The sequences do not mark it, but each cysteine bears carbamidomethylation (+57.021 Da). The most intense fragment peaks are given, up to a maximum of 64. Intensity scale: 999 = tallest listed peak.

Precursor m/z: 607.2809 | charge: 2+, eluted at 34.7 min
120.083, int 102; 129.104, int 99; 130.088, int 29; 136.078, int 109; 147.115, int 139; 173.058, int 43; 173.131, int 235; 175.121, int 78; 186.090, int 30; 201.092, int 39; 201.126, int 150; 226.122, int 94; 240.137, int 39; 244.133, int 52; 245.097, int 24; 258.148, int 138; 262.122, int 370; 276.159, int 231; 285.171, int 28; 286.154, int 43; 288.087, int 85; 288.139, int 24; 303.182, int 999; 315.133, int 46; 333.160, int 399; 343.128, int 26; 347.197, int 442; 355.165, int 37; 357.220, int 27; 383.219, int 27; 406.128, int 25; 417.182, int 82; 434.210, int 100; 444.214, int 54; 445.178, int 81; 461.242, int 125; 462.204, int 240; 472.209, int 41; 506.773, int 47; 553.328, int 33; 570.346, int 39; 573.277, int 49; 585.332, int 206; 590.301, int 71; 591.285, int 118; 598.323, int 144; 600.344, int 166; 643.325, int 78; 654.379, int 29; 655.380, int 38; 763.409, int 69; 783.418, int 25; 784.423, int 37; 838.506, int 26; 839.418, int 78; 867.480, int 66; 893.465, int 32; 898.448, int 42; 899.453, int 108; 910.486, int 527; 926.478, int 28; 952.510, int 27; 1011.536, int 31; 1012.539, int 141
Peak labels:
m/z 147.115: y1 +K
m/z 600.344: y5
m/z 763.409: y6 +Y
m/z 926.478: y7 +Y
m/z 173.058: b2 +DG
m/z 288.087: b3 +D
m/z 129.104: y1-H2O
m/z 130.088: y1-NH3
m/z 357.220: y3-H2O
m/z 136.078: Y immonium
Top hit: DGDYYPQEVK 85%; else DGDYYPQVEK 5%
The peaks leave doubt about the order of one residue pair.
Mods: none; Molecular formula: C54H76N12O20; Calculated monoisotopic mass: 1212.5299 Da; Cleavages seen: 5 of 9; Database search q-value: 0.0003; Protein's organism: Brochothrix thermosphacta; Observed mass: 1212.547 Da; Residues whose order the peaks leave open: D1-G2, P6-V9

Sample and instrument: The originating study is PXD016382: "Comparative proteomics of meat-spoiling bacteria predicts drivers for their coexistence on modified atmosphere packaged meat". Sample details: material: bacterial cells; medium: meat simulation medium; time: exponential growth phase. Protein cleavage by trypsin. Mass spectrometer: Q Exactive HF-X. Fragmentation method: HCD.